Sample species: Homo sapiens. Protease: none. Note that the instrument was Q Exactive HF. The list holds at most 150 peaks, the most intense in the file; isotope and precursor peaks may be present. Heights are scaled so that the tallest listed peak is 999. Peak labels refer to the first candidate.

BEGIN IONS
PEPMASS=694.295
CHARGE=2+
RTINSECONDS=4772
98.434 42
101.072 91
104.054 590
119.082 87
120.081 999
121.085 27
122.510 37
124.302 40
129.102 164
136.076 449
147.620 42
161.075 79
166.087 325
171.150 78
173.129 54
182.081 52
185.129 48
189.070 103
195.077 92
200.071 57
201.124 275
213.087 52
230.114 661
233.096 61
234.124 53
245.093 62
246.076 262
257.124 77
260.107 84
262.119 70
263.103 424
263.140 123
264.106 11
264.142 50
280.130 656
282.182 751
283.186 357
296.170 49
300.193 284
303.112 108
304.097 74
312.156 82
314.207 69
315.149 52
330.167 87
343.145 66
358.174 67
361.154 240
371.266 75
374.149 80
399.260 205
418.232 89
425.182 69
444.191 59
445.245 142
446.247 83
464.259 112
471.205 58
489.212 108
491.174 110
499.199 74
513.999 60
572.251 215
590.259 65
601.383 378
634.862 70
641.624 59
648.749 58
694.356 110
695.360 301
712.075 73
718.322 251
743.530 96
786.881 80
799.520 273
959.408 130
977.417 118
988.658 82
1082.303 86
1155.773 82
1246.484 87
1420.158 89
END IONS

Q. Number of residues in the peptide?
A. Number of residues: 12.

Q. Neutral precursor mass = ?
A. In daltons, 1386.575, from (m/z − 1.00728) × 2.

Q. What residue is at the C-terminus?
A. It is phenylalanine (F).

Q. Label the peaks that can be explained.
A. 120.081 (imm. F), 230.114 (b2), 280.130 (y2), 104.054 (imm. M), 263.103 (y2-NH3), 166.087 (y1), 718.322 (b6), 361.154 (b3), 572.251 (b5-H2O), 959.408 (b9-H2O), 977.417 (b9), 303.112 (int GMN), 489.212 (int QMTQ), 189.070 (int GM), 101.072 (imm. Q), 260.107 (int QM), 374.149 (int AGMN), 161.075 (int GM-CO), 257.124 (int QQ), 262.119 (y2-H2O), 358.174 (int TQQ), 343.145 (b3-H2O), 590.259 (b5), 233.096 (int MT), 444.191 (b4-H2O), 213.087 (b2-NH3), 121.085 (imm. F 13C), 264.106 (y2-NH3 13C)

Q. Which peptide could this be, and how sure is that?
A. TQMTQQMAGMNF - confident

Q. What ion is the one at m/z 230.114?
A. The ion b2 gives the peak at m/z 230.114; it corresponds to the first 2 residues (TQ), charge 1+.

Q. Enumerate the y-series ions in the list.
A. y1 and y2.

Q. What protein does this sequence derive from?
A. Stromal membrane-associated protein 2 (SMAP2, Q8WU79), residues 387 to 398.